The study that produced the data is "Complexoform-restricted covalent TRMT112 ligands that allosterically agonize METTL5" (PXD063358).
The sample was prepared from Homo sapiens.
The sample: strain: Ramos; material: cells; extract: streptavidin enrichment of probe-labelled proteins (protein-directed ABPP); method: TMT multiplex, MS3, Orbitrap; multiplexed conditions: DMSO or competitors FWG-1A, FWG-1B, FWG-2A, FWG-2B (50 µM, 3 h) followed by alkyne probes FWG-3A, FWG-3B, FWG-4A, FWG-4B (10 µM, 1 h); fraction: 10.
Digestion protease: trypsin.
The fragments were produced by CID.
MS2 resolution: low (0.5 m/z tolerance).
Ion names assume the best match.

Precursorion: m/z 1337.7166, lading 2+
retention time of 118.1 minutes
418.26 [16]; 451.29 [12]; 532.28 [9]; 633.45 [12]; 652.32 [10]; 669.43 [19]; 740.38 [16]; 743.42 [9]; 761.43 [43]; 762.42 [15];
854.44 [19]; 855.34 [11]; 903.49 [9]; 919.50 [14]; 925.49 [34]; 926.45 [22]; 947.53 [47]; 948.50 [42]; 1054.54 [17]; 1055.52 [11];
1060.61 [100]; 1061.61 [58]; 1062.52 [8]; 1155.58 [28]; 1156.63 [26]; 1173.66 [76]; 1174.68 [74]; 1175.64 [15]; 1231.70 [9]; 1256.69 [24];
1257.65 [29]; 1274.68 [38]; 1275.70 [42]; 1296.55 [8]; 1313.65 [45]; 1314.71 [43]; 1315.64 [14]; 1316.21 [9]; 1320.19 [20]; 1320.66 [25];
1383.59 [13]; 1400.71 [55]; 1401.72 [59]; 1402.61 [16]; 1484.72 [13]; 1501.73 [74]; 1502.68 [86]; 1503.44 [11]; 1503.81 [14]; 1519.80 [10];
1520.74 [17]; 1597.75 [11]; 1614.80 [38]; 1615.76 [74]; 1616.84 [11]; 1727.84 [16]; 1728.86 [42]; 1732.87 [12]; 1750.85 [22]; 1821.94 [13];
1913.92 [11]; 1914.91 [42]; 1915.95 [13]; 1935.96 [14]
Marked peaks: y1 +K(tmtpro) 451.29; y2 +W(diox) 669.43; y3 +A 740.38; y4 +N 854.44; y5 +A 925.49; y6 +E 1054.54; y7 +T 1155.58; y9 +GT 1313.65; y10 +S 1400.71; y11 +T 1501.73; y12 +L 1614.80; y13 +L 1727.84; y14 +W 1913.92; b1 +(tmtpro)-I 418.26; b2 +N 532.28; b3 +T 633.45; b4 +Q 761.43; b5 +W 947.53; b6 +L 1060.61; b7 +L 1173.66; b8 +T 1274.68; b11 +SGT 1519.80; y2-NH3 652.32; y9-NH3 1296.55; y10-NH3 1383.59; y11-NH3 1484.72; y12-NH3 1597.75; b4-H2O 743.42; b8-NH3 1257.65; b10-NH3 1401.72; b13-NH3 1732.87; a5 919.50; b8-H2O or y8 1256.69; b4 13C 762.42; y4 13C 855.34; y5 13C 926.45; y6 13C 1055.52; b6 13C 1061.61; y9 13C 1314.71; b10-NH3 13C 1402.61
Proposed peptide: (tmtpro)-INTQWLLTSGTTEANAW(diox)K(tmtpro)
ID confidence: strong
PTMs: a TMTpro tag on the N-terminus, dioxidation on W17 and a TMTpro tag on K18; Elemental formula: C107[13C]14H190N26[15N]4O37; Monoisotopic mass: 2673.4259 Da; Error: -2.7 ppm; Bond coverage: 16 of 17; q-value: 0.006; Protein: Streptavidin (P22629); Observed mass: 2673.419 Da